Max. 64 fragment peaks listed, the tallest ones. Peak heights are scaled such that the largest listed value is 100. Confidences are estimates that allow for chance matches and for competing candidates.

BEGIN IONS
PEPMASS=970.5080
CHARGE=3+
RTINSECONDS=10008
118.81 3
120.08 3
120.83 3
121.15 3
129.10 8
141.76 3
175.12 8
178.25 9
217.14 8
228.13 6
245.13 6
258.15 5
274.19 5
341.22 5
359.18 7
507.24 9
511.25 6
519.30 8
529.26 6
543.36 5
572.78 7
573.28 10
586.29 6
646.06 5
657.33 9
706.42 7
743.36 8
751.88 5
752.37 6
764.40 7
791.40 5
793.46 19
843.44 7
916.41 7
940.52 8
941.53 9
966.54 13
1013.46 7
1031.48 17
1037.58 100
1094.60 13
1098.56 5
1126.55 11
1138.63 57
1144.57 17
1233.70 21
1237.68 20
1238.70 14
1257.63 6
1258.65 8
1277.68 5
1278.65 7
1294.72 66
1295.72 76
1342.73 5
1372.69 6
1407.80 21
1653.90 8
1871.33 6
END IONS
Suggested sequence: EGDKVGASESALLNMLGVTPFSYGLVVR
Match confidence: almost certain, 99%
Other possibilities: n/a
Formula: C129H209N33O41S | Theoretical neutral mass: 2908.5004 Da | Error: +0.6 ppm | Explained intensity: 78% | Bonds covered: 17 of 27 | Protein: Large ribosomal subunit protein uL10 (rplp-0, Q93572) | Position in protein: 163-190 | Protein's organism: Caenorhabditis elegans | Observed mass: 2908.502 Da | Order not shown by the fragments: E1-V5, S8-A11, N14-M15, G24-V26
Ion assignments:
mz,ion
175.12,y1
274.19,y2
543.36,y5
706.42,y6
793.46,y7
940.52,y8
1037.58,y9
519.30,y9^2
1138.63,y10
1237.68,y11
1294.72,y12
1407.80,y13
529.26,b5
586.29,b6
657.33,b7
1031.48,b11
1144.57,b12
572.78,b12^2
1257.63,b13
1277.68,y12-NH3
966.54,y18-H2O^2
1295.72,y25-H2O^2
511.25,b5-H2O
1013.46,b11-H2O
507.24,b11-H2O^2
1126.55,b12-H2O
743.36,b15-NH3^2
217.14,int(PF-CO)
228.13,int(LN)
245.13,int(PF)
258.15,int(GVT)
341.22,int(LLN)
359.18,int(LNM)
120.08,imm(F)
941.53,y8 M+1
1258.65,b13 M+1

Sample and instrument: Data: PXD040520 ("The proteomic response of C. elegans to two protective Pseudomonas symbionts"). Sample from Caenorhabditis elegans. Digestion of the proteins employed trypsin. MS2 spectra: HCD, acquired on Orbitrap Fusion Lumos.